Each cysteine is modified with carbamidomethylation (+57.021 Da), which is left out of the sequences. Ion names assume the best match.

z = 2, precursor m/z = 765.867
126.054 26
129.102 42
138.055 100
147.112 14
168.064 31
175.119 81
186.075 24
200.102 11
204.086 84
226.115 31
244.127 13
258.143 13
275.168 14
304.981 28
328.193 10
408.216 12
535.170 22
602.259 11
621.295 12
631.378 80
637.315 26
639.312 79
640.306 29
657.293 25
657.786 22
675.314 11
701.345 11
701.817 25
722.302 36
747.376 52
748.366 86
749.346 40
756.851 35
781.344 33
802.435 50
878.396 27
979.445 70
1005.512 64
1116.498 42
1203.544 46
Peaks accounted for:
ion	m/z
y1	175.119
y5	621.295
y6	749.346
y7	878.396
y8	979.445
y9	1116.498
y10	1203.544
y10++	602.259
y12++	701.817
b3	328.193
y11-H2O++	657.293
y11-NH3++	657.786
p-H2O++	756.851
Putative IDs:
* KAQSHTEQSMVER - 0.99
Elemental formula: C61H103N21O23S | Explained intensity: 30% | Bond coverage: 8 of 12 | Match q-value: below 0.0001 | Source protein: NEDD4-binding protein 1 (N4bp1, Q6A037) | Position in protein: 428-440 | Measured neutral mass: 1529.719 Da | Order not fixed by the main ion series: A2-Q3, S9-E12

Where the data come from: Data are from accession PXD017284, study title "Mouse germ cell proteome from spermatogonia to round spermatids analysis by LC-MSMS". The sample originates from Mus musculus. The sample: material: male germ cells; fraction: fraction 1. Proteins were subjected to digestion with trypsin. Instrument = Q Exactive HF; fragmentation = HCD.